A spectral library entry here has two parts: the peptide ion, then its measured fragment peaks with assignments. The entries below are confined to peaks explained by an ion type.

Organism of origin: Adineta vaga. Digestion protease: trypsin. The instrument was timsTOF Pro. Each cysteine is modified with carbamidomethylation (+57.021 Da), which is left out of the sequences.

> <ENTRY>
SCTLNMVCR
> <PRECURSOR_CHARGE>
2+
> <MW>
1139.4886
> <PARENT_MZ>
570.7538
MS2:
893.431 : 999 [y7]
792.382 : 711 [y6]
679.299 : 603 [y5]
565.260 : 268 [y4]
248.072 : 155 [b2]
434.215 : 122 [y3]
690.267 : 63 [b6-NH3]
460.223 : 61 [int. TLNM]
349.117 : 60 [b3]
Match probability: 99%